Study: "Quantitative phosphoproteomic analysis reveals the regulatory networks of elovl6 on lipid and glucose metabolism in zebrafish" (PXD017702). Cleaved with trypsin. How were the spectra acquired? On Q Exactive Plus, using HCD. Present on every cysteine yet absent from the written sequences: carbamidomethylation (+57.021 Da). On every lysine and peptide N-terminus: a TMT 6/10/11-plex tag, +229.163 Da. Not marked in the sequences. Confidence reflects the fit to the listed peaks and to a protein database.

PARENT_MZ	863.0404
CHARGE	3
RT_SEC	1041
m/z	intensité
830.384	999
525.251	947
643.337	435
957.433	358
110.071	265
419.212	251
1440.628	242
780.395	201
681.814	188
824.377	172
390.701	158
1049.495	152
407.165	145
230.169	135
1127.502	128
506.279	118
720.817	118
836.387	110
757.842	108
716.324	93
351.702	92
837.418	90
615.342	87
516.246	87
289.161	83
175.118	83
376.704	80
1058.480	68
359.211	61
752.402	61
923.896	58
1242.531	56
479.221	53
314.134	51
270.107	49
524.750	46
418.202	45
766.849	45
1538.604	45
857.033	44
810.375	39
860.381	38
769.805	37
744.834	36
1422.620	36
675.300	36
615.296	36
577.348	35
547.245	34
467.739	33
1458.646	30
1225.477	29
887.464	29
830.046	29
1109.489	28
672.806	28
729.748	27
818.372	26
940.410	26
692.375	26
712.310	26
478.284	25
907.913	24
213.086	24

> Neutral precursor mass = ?
2586.099 Da, which is the difference m/z − 1.00728 multiplied by 3.

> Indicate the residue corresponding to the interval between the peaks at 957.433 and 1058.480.
gap=101.047; residue=threonine (T); residue mass=101.048

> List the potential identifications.
EFHHGPDPTDS[Phospho]TPGQQEENR
Certainty: high, 95%

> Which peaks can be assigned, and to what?
110.071	Imm-H
175.118	y1
213.086	int PD
230.169	intact tag
270.107	int GPD
289.161	y2
314.134	int DPT
359.211	b1
390.701	b4 2+
407.165	int HGPD
418.202	y3
419.212	b5 2+
467.739	b6 2+
478.284	a2
479.221	y8 2+
506.279	b2
516.246	b7-H2O 2+
525.251	b7 2+
547.245	y4
615.296	b9-H2O 2+
615.342	a3
643.337	b3
672.806	b10-H2O 2+
675.300	y5
681.814	b10 2+
716.324	b11-H3PO4 2+
720.817	y13-H3PO4 2+
752.402	a4
766.849	b12-H3PO4 2+
769.805	y13 2+
780.395	b4
830.384	parent-H3PO4 3+
837.418	b5
857.033	parent-H2O 3+
860.381	y7
907.913	b15-H3PO4 2+
923.896	y17-H3PO4 2+
940.410	y8-NH3
957.433	y8
1049.495	b7
1058.480	y9
1127.502	y10-H3PO4
1225.477	y10
1242.531	y11-H3PO4
1440.628	y13-H3PO4
1538.604	y13

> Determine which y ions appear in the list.
y1, y2, y3, y4, y5, y7, y8, y9, y10 and y13.